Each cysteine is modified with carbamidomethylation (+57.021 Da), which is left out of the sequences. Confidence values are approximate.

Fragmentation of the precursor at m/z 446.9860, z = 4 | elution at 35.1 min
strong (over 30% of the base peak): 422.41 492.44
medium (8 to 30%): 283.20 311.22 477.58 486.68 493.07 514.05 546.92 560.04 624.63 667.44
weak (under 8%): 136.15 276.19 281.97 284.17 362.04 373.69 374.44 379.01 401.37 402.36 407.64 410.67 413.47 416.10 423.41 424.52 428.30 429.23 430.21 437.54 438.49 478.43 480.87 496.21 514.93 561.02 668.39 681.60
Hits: {"FYLNEFQPHHLIAR": "99%"}
Modified residues: none | Chemical formula: C85H121N23O20 | Monoisotopic mass: 1783.9158 Da | Precursor error: -0.5 ppm | Backbone bonds with an ion: 8 of 13 | Source protein: AMP-dependent synthetase/ligase domain-containing protein (Tb06.4M18.120, Q584V5) | Neutral mass: 1783.915 Da
Peaks accounted for: 136.15 -> imm Y | 283.20 -> a2 | 311.22 -> b2 | 422.41 -> y7²⁺ | 486.68 -> y8²⁺ | 492.44 -> y12³⁺ | 514.05 -> b12³⁺ | 546.92 -> y13³⁺ | 560.04 -> y9²⁺ | 624.63 -> y10²⁺ | 667.44 -> b5 | 668.39 -> b5 M+1 | 681.60 -> y11²⁺

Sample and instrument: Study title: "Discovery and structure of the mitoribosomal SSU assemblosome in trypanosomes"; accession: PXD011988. The sample comes from Trypanosoma brucei brucei TREU927. The sample: strain: TREU927; material: affinity-purified mitoribosomal small subunit assembly intermediate. Enzyme: trypsin. Mass spectrometer used: LTQ Orbitrap Elite. Expect fragment mass errors of up to 0.5 m/z.